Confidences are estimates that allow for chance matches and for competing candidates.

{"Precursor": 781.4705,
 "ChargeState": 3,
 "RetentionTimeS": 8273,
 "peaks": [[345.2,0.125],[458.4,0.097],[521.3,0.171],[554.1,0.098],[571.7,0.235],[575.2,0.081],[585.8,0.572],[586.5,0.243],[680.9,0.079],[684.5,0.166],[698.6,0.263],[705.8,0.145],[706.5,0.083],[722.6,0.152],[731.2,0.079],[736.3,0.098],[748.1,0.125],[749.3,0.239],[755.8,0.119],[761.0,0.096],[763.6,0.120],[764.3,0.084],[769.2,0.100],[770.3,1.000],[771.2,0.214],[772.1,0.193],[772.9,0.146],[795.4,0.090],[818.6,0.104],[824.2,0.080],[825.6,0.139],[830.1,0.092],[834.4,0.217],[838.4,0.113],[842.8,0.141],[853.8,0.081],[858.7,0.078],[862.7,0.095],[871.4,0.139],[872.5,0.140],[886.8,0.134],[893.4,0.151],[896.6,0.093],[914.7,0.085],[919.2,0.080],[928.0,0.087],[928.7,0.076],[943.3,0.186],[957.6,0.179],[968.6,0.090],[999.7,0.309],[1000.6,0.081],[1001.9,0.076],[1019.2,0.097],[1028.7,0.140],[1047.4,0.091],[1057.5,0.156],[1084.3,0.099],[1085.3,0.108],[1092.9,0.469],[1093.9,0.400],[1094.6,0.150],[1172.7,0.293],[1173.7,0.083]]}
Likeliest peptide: [TMT6plex]-DLLIK[TMT6plex]EPQLQSMLSLR, 99%
Modified residues: a TMT 6/10/11-plex tag on the N-terminus and a TMT 6/10/11-plex tag on K5; Molecular formula: C99[13C]8H186N24[15N]2O29S; Theoretical neutral mass: 2341.3809 Da; Matched intensity: 20%; Backbone bonds with an ion: 8 of 15; Protein match: Protein TANC1 (TANC1, Q9C0D5); Residues: 540-555; Organism: Homo sapiens; Precursor neutral mass: 2341.390 Da
Assignments: b1 = 345.2 | b2 = 458.4 | b4 = 684.5 | b8++ = 698.6 | y12++ = 830.1 | y7 = 834.4 | b11++ = 862.7 | y13++ = 886.8 | y14++ = 943.3 | y15++ = 999.7 | y10 = 1172.7 | y10 isotope = 1173.7

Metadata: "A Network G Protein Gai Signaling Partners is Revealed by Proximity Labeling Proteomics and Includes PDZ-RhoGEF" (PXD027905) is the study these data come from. Material from Homo sapiens was analysed. Proteolytic enzyme: trypsin. Fragment spectra were generated by CID and measured on Orbitrap Fusion. Fragment tolerance: 0.5 m/z.